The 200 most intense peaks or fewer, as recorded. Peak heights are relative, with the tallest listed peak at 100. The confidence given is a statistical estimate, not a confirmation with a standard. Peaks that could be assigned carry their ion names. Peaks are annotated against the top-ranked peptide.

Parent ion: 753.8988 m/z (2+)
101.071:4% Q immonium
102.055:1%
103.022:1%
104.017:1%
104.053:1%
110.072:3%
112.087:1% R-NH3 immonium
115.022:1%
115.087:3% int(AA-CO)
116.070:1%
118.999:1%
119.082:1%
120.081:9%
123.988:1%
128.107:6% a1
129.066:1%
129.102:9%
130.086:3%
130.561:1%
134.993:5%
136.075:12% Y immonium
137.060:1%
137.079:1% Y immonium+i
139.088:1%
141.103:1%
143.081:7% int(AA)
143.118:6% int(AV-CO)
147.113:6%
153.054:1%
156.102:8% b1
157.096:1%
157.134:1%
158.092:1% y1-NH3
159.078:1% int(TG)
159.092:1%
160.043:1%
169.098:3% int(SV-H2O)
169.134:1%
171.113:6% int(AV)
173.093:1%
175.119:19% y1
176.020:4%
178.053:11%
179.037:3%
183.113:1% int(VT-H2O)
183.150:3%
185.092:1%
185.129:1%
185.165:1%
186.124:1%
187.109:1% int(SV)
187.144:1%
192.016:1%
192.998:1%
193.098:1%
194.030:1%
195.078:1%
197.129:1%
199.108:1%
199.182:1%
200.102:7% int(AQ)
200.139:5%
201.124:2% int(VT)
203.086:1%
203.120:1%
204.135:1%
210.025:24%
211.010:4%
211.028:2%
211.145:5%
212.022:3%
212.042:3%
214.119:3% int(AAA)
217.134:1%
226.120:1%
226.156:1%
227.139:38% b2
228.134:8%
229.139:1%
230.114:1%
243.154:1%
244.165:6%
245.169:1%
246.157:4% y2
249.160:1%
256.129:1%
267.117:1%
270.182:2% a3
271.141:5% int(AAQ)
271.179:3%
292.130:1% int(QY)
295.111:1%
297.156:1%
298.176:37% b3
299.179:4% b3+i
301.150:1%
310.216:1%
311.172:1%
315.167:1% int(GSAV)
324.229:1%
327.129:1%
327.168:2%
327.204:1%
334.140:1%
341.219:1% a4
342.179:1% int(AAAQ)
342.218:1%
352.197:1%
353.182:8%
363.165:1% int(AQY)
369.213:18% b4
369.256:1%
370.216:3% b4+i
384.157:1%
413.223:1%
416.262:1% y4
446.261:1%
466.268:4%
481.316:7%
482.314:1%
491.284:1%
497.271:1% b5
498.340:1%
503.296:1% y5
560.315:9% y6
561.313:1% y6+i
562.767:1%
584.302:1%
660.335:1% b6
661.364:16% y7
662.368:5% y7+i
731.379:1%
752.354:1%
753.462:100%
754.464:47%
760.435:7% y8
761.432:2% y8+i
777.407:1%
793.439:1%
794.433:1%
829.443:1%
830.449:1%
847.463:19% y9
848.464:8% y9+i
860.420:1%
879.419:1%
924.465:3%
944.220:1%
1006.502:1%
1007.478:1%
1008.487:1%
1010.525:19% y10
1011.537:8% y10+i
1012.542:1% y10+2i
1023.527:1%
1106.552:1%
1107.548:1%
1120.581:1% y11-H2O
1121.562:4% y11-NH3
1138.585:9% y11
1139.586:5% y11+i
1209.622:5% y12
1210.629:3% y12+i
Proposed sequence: (+42.01)-IAAAQYSVTGSAVAR
Certainty: 0.99
Formula: C65H107N19O22
Mass error: -0.5 ppm
Protein: Clathrin coat assembly protein AP180 (SNAP91, O60641)
Residues: 10-24
Precursor neutral mass: 1505.783 Da

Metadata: Species: Homo sapiens. Sample details: run type: fraction series; material: post-mortem brain tissue; clinical group: dementia; fraction: ERLIC fraction 05. Digestion was done with trypsin. Frag. method: HCD.